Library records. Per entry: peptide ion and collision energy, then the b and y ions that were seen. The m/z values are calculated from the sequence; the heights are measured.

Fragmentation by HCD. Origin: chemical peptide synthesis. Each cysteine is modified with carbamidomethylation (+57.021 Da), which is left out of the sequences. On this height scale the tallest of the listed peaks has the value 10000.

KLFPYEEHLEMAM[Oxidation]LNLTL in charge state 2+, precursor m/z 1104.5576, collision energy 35
132.102, 615 = y1
233.150, 2723 = y2
242.186, 2594 = b2
389.255, 10000 = b3
579.303, 1477 = b9^2+
643.824, 8275 = b10^2+
649.371, 464 = b5
709.345, 3738 = b11^2+
744.863, 7820 = b12^2+
778.413, 1495 = b6
818.381, 5891 = b13^2+
874.923, 1124 = b14^2+
907.456, 1475 = b7
931.944, 1379 = b15^2+
988.486, 358 = b16^2+
1044.515, 2241 = b8
1157.599, 1835 = b9
1286.642, 1658 = b10
1417.682, 622 = b11
1488.719, 441 = b12

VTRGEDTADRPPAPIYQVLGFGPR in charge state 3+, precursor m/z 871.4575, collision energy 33
175.119, 1901 = y1
201.123, 1265 = b2
272.172, 812 = y2
329.193, 914 = y3
357.224, 2086 = b3
533.283, 1838 = y5
543.289, 1389 = b5
551.268, 5195 = b10^2+
623.851, 925 = y11^2+
646.367, 1536 = y6
648.321, 473 = b12^2+
658.315, 10000 = b6
683.839, 1140 = b13^2+
745.436, 980 = y7
756.422, 3855 = y14^2+
759.363, 591 = b7
788.908, 1500 = b15^2+
830.400, 1078 = b8
834.473, 8413 = y15^2+
870.439, 885 = b16^2+
873.494, 1498 = y8
927.505, 840 = y17^2+
934.469, 1670 = b17^2+
945.427, 5640 = b9
978.029, 8911 = y18^2+
984.003, 1415 = b18^2+
1035.542, 1641 = y19^2+
1036.557, 4348 = y9
1040.545, 908 = b19^2+
1069.055, 1154 = b20^2+
1100.063, 761 = y20^2+
1128.574, 5186 = y21^2+
1142.590, 1014 = b21^2+
1149.641, 441 = y10
1171.100, 764 = b22^2+
1219.627, 652 = b23^2+
1246.694, 4666 = y11
1317.731, 596 = y12
1414.784, 1370 = y13
1511.837, 4016 = y14

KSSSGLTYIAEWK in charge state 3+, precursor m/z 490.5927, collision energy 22
147.113, 283 = y1
267.140, 382 = y4^2+
280.656, 127 = b6^2+
323.682, 1813 = y5^2+
331.179, 1420 = b7^2+
333.192, 1746 = y2
405.213, 1868 = y6^2+
412.711, 531 = b8^2+
447.220, 1538 = b5
455.737, 1329 = y7^2+
462.235, 1444 = y3
469.253, 563 = b9^2+
504.772, 213 = b10^2+
533.272, 10000 = y4
560.304, 4604 = b6
646.356, 7231 = y5
661.352, 4944 = b7
809.419, 3975 = y6
824.415, 5713 = b8
910.467, 1033 = y7
937.499, 430 = b9
1008.536, 53 = b10
1137.579, 47 = b11

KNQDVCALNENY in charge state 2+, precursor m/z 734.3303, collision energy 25
182.081, 2715 = y1
296.124, 5693 = y2
371.204, 814 = b3
408.687, 850 = b7^2+
425.167, 1083 = y3
465.229, 644 = b8^2+
486.231, 1172 = b4
522.251, 1120 = b9^2+
539.210, 2115 = y4
585.299, 6265 = b5
586.772, 4053 = b10^2+
723.331, 850 = y6
745.330, 3323 = b6
816.367, 5186 = b7
883.361, 1614 = y7
929.451, 10000 = b8
1043.494, 3599 = b9
1172.536, 4146 = b10

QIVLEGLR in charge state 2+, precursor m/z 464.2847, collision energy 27
175.119, 757 = y1
242.150, 2052 = b2
288.203, 286 = y2
294.179, 712 = y5^2+
341.218, 398 = b3
343.713, 580 = y6^2+
345.224, 3911 = y3
474.267, 6030 = y4
587.351, 7383 = y5
686.420, 10000 = y6
799.504, 473 = y7

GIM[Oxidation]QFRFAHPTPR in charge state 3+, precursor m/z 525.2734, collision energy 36
171.113, 3328 = b2
175.119, 4065 = y1
235.640, 2157 = y4^2+
272.172, 2260 = y2
304.169, 544 = y5^2+
318.148, 509 = b3
373.219, 564 = y3
470.272, 10000 = y4
491.272, 493 = y8^2+
564.807, 2002 = y9^2+
607.331, 1682 = y5
628.836, 3921 = y10^2+
678.368, 495 = y6
700.351, 1547 = b12^2+
702.354, 1941 = y11^2+
825.437, 552 = y7
967.482, 1273 = b8

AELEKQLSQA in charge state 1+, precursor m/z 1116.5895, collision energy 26
201.087, 806 = b2
314.171, 1215 = b3
443.214, 3110 = b4
546.288, 1035 = y5
571.309, 2344 = b5
674.383, 3218 = y6
699.367, 8389 = b6
803.426, 880 = y7
812.451, 10000 = b7
899.483, 4387 = b8
916.510, 1995 = y8
1027.542, 5112 = b9
1045.552, 690 = y9

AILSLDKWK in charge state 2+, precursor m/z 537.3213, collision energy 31
147.113, 526 = y1
185.128, 5171 = b2
298.213, 837 = b3
333.192, 1102 = y2
345.203, 236 = y5^2+
385.245, 335 = b4
388.719, 740 = y6^2+
445.261, 4385 = y7^2+
461.287, 1324 = y3
501.803, 687 = y8^2+
576.314, 1304 = y4
613.356, 139 = b6
689.398, 2001 = y5
776.430, 7661 = y6
889.514, 10000 = y7
927.530, 250 = b8
1002.598, 151 = y8

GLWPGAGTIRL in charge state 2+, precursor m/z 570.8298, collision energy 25
132.102, 62 = y1
171.113, 301 = b2
288.203, 67 = y2
357.192, 1716 = b3
392.737, 6470 = y8^2+
401.287, 59 = y3
454.245, 208 = b4
485.777, 4458 = y9^2+
502.335, 67 = y4
505.283, 46 = b10^2+
511.266, 34 = b5
559.356, 537 = y5
582.303, 198 = b6
630.393, 237 = y6
639.325, 28 = b7
687.415, 792 = y7
784.468, 10000 = y8
853.457, 16 = b9
970.547, 322 = y9
1009.558, 41 = b10

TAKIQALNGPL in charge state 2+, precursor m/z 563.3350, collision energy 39
132.102, 143 = y1
173.092, 795 = b2
229.155, 10000 = y2
286.176, 1450 = y3
301.187, 745 = b3
307.187, 125 = b6^2+
363.729, 62 = b7^2+
400.219, 143 = y4
414.271, 1643 = b4
449.261, 199 = b9^2+
542.330, 695 = b5
613.367, 1270 = b6
726.451, 710 = b7
897.515, 197 = b9
953.578, 74 = y9